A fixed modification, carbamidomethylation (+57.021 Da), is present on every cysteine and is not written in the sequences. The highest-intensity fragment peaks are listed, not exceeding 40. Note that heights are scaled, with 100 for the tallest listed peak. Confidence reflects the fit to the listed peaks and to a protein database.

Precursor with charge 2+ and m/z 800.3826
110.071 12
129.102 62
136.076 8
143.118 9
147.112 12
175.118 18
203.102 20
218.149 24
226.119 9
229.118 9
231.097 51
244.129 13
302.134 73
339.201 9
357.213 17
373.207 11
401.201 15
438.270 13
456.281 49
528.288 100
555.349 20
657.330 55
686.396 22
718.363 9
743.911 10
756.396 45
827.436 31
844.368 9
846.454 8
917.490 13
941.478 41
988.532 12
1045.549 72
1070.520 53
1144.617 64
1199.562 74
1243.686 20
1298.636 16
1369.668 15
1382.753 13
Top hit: TEAVEENAVEPQQR
Estimated confidence: firm
Lower-ranked matches: none found
PTMs: none
Calculated mass: 1598.7536 Da
Error: -1.9 ppm
Backbone bonds with an ion: 10 of 13
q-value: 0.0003
Residues whose order the peaks leave open: T1-E2, P11-Q13
Peak assignments:
- y1, 175.118
- a2, 203.102
- int(PQ), 226.119
- int(VE), 229.118
- b2, 231.097
- b3, 302.134
- a4, 373.207
- b4, 401.201
- y4, 528.288
- y5, 657.330
- y6, 756.396
- y7, 827.436
- b8, 844.368
- y8, 941.478
- y9, 1070.520
- y10, 1199.562
- y11, 1298.636
- y12, 1369.668

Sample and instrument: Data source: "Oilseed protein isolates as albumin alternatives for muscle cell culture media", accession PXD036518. Sample details: organism: Brassica napus; material: rapeseed protein isolate; extract: alkaline extraction, acid precipitation, soluble at pH 7.2, ultrafiltration 3 kDa. Digestion enzyme: trypsin. Fragmentation by HCD; spectra measured on Orbitrap Exploris 480.